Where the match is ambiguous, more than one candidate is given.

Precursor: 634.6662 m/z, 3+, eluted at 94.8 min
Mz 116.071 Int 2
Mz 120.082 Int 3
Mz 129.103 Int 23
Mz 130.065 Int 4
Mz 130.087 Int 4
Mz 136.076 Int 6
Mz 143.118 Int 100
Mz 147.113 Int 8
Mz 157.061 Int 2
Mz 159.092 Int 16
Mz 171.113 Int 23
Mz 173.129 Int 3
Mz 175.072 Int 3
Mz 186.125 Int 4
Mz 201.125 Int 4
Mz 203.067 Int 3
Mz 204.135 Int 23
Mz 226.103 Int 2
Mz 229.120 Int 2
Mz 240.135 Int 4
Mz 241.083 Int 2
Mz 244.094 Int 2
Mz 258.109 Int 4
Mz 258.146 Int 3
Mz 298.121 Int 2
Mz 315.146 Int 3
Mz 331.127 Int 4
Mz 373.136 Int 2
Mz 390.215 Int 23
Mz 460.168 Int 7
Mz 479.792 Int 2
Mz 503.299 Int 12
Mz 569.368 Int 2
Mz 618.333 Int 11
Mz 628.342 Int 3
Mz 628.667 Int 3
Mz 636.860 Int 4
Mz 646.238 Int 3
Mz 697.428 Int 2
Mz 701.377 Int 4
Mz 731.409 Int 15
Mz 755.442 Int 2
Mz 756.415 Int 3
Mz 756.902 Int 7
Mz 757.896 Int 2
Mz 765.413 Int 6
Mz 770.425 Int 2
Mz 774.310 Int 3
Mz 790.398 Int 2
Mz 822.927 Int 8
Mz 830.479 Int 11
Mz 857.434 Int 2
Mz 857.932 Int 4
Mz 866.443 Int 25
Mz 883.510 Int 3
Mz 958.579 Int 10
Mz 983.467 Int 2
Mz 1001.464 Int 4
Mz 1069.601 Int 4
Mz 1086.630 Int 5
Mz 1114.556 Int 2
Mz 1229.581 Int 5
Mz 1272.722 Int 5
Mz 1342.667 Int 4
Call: GLSDQEWQKVIDIWGK
How sure: 0.99
Mods: none
Chemical formula: C87H132N22O26
Calculated monoisotopic mass: 1900.9683 Da
Precursor error: +4.4 ppm
Explained intensity: 85%
Source protein: Myoglobin (MB, A0A6J0T7B6)
Position in protein: 2-17
Organism: Pogona vitticeps
Residues whose order the peaks leave open: G1-L2
Peak identities:
Mz 116.071 Int 2 none
Mz 120.082 Int 3 none
Mz 129.103 Int 23 y1-H2O
Mz 130.065 Int 4 none
Mz 130.087 Int 4 y1-NH3
Mz 136.076 Int 6 none
Mz 143.118 Int 100 a2
Mz 147.113 Int 8 y1
Mz 157.061 Int 2 none
Mz 159.092 Int 16 imm(W)
Mz 171.113 Int 23 b2
Mz 173.129 Int 3 internal LS-CO
Mz 175.072 Int 3 internal SD-CO
Mz 186.125 Int 4 y2-H2O
Mz 201.125 Int 4 internal LS
Mz 203.067 Int 3 internal SD
Mz 204.135 Int 23 y2
Mz 226.103 Int 2 none
Mz 229.120 Int 2 internal ID
Mz 240.135 Int 4 b3-H2O
Mz 241.083 Int 2 none
Mz 244.094 Int 2 internal DQ
Mz 258.109 Int 4 internal QE
Mz 258.146 Int 3 b3
Mz 298.121 Int 2 none
Mz 315.146 Int 3 internal WQ
Mz 331.127 Int 4 internal SDQ
Mz 373.136 Int 2 internal DQE
Mz 390.215 Int 23 y3
Mz 460.168 Int 7 internal SDQE
Mz 479.792 Int 2 y8++
Mz 503.299 Int 12 y4
Mz 569.368 Int 2 none
Mz 618.333 Int 11 y5
Mz 628.342 Int 3 y10-NH3++
Mz 628.667 Int 3 precursor-H2O+++
Mz 636.860 Int 4 y10++
Mz 646.238 Int 3 none
Mz 697.428 Int 2 none
Mz 701.377 Int 4 y11++
Mz 731.409 Int 15 y6
Mz 755.442 Int 2 none
Mz 756.415 Int 3 none
Mz 756.902 Int 7 none
Mz 757.896 Int 2 none
Mz 765.413 Int 6 y12++
Mz 770.425 Int 2 none
Mz 774.310 Int 3 none
Mz 790.398 Int 2 none
Mz 822.927 Int 8 y13++
Mz 830.479 Int 11 y7
Mz 857.434 Int 2 y14-H2O++
Mz 857.932 Int 4 y14-NH3++
Mz 866.443 Int 25 y14++
Mz 883.510 Int 3 none
Mz 958.579 Int 10 y8
Mz 983.467 Int 2 none
Mz 1001.464 Int 4 none
Mz 1069.601 Int 4 y9-NH3
Mz 1086.630 Int 5 y9
Mz 1114.556 Int 2 none
Mz 1229.581 Int 5 none
Mz 1272.722 Int 5 y10
Mz 1342.667 Int 4 none

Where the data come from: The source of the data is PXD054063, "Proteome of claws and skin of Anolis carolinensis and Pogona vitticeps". Species listed for the study: Anolis carolinensis and Pogona vitticeps. Recorded for this sample: material: back skin. The digestion used trypsin. Fragmentation by HCD; spectra measured on Orbitrap Exploris 480.